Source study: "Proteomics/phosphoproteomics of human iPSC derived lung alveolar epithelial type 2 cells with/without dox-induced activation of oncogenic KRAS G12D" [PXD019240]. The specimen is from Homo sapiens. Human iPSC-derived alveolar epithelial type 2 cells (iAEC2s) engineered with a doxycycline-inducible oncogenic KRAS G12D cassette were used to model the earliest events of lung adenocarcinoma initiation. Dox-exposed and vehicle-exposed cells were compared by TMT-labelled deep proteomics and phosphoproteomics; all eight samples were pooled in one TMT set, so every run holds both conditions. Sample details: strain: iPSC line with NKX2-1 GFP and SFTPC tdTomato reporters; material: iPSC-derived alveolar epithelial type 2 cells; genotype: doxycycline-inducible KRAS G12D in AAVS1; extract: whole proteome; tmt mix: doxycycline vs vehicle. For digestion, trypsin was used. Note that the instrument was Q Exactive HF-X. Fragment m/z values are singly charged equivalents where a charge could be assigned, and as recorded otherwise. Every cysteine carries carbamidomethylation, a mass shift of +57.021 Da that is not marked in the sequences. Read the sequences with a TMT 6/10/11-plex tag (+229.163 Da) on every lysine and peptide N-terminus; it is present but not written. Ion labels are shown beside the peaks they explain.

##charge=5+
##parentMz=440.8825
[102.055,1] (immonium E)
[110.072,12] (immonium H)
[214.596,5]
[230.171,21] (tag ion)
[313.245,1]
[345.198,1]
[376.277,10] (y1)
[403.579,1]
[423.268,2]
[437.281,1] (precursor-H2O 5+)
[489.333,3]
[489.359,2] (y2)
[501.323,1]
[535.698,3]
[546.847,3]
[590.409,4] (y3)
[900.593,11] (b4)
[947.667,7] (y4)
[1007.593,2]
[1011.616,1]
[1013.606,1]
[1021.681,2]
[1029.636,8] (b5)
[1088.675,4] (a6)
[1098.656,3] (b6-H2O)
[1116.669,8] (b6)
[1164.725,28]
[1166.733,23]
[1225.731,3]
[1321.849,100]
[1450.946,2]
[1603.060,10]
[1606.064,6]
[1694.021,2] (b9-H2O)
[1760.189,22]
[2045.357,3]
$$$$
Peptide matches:
1. VKVDESHKTIK (99%)
Modified residues: only the fixed ones | Formula: C88[13C]16H178N20[15N]4O26 | Calculated mass: 2199.3762 Da | Cleavages seen: 7 of 10 | Order taken from the database: V1-D4